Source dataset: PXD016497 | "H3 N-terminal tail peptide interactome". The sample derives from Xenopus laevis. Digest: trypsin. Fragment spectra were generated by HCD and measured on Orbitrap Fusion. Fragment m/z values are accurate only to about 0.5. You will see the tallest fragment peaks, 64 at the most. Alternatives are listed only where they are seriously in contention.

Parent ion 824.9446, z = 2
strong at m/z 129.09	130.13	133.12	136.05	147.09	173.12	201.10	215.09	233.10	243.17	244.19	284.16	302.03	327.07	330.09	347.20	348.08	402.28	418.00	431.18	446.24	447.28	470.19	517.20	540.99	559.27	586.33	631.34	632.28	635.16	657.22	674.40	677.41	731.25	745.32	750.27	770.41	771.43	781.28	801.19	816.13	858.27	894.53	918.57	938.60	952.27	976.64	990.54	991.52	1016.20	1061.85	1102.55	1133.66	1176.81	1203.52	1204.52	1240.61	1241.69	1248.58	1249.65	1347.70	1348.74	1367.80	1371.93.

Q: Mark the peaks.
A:
147.09  y1 +K
347.20  y3 +SI
446.24  y4 +V
674.40  y6 +LD
1133.66  y10
1248.58  y11 +D
1347.70  y12 +V
302.03  b3 +STI
1203.52  b11
129.09  y1-H2O
243.17  y2-NH3
330.09  y3-NH3
284.16  b3-H2O
816.13  prec-H2O 2+
447.28  y4 M+1
1204.52  b11 M+1
1348.74  y12 M+1

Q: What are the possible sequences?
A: STIVDCLKDLDVSIK [high, 99%]

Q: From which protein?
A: AP-1 complex subunit gamma (ap1g1.S, A0A8J1KIC3), residues 357 to 371 (shared; other genes: 4).

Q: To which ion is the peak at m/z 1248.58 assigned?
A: The ion y11 accounts for m/z 1248.58: the last 11 residues (DCLKDLDVSIK), charge 1+.

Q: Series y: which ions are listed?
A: y1, y3, y4, y6, y10, y11 and y12.

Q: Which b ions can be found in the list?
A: b3 and b11.